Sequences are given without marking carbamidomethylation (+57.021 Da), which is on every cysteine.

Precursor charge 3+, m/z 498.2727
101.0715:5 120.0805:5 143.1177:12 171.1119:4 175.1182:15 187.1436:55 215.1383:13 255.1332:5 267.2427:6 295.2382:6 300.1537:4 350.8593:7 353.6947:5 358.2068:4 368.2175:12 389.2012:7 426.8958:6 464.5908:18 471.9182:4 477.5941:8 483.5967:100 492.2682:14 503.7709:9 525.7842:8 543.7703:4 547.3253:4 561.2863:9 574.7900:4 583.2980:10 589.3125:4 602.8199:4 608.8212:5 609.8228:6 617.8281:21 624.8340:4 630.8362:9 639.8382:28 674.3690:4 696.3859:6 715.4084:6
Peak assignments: 175.12 (y1); 187.14 (a2); 215.14 (b2); 358.21 (y7^2); 389.20 (y11^3); 426.90 (y12^3); 464.59 (y13^3); 492.27 (parent-H2O^3); 547.33 (y5); 574.79 (y11-NH3^2); 583.30 (y11^2); 630.84 (y12-H2O^2); 639.84 (y12^2); 696.39 (y13^2); 715.41 (y7)
Proposed peptide: TLLDALIPASTALR with a calcium ion in place of two protons (+37.947 Da) (unlocalised) (prob. 0.40)
Measured neutral mass: 1491.796 Da

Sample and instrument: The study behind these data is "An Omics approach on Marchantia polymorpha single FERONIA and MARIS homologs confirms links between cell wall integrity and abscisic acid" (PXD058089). The analysed material came from Marchantia polymorpha. The sample: run type: fraction series; material: thallus with rhizoids; pooled conditions: Tak-1, Tak-2, Mpfer-1, Mpmri-1; extract: strong cation exchange fractionation; fraction: SCX fraction 8. The proteins had been digested by trypsin. Peptides were fragmented with HCD and the spectra were recorded on Q Exactive Plus.